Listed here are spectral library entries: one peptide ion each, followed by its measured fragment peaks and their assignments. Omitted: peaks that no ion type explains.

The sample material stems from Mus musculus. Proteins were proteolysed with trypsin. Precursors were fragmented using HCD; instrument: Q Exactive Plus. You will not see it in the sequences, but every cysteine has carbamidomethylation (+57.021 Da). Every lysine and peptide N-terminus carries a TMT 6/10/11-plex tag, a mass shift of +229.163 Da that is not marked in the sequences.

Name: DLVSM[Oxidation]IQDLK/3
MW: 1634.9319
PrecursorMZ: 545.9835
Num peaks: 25
101.071 122 immonium Q
217.063 129 int. SM[Oxidation]-H2O
230.169 397 tag ion
235.074 91 int. SM[Oxidation]
242.149 70 int. IQ
244.092 96 int. QD
345.196 302 b1
357.720 155 y4-H2O++
376.274 999 y1
430.285 134 a2
458.279 805 b2
489.358 791 y2
529.352 123 a3
557.348 669 b3
604.384 701 y3
626.368 708 b4-H2O
644.379 488 b4
714.430 59 y4-H2O
715.416 234 y4-NH3
727.415 216 b5-CH4SO
732.443 259 y4
773.404 136 b5-H2O
791.413 463 b5
845.523 63 y5
904.499 54 b6
Confidence: 0.99

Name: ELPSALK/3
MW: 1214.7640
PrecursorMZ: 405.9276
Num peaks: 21
157.097 119 int. PS-CO
167.081 86 int. PS-H2O
185.092 81 int. PS
230.169 349 tag ion
245.181 50 y2++
331.217 103 a1
359.211 511 b1
359.248 25 y1-NH3
376.274 999 y1
444.301 136 a2
472.295 686 b2
489.358 323 y2
560.395 79 y3
569.347 29 b3
628.383 61 a4
638.369 206 b4-H2O
647.427 45 y4
656.379 176 b4
699.421 59 a5
709.407 27 b5-H2O
727.417 64 b5
Confidence: 0.95

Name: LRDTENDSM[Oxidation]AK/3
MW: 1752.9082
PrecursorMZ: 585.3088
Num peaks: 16
102.055 60 immonium E
230.170 361 tag ion
307.694 183 b3++
376.275 282 y1
422.739 54 b5++
447.312 279 y2
479.759 69 b6++
530.349 138 y3-CH4SO
537.274 472 b7++
563.976 999 prec-CH4SO+++
580.789 59 b8++
597.355 72 b3-NH3
617.380 182 y4-CH4SO
698.401 66 b4-NH3
827.447 60 b5-NH3
1073.545 68 b7
Confidence: 0.99

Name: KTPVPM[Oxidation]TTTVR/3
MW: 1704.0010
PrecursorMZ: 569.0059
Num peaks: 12
175.118 412 y1
230.169 365 tag ion
294.216 110 b1++
344.739 364 b2++
442.800 505 b4++
476.280 123 y4
547.672 999 prec-CH4SO+++
577.327 107 y5
587.425 72 b1
757.416 373 y7-CH4SO
884.587 102 b4
953.538 115 y9-CH4SO
Confidence: 0.99

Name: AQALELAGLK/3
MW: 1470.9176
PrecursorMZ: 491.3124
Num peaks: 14
102.055 98 immonium E
230.169 690 tag ion
301.205 121 b1
376.274 897 y1
429.264 340 b2
472.307 95 a3
489.357 138 y2
500.300 534 b3
546.378 560 y3
613.383 309 b4
617.415 255 y4
714.430 83 a5
742.425 999 b5
855.508 89 b6
Confidence: 0.99

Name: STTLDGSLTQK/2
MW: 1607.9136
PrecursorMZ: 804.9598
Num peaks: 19
230.169 999 tag ion
289.206 65 a1
317.201 184 b1
376.274 275 y1
390.253 59 a2
418.249 172 b2
491.301 73 a3
501.286 66 b3-H2O
504.332 126 y2
519.296 289 b3
604.385 95 a4
605.380 153 y3
632.379 184 b4
747.406 615 b5
795.955 66 prec-H2O++
796.456 78 prec-H2O++ isotope
862.516 579 y6
891.461 54 b7
977.542 252 y7
Confidence: 0.99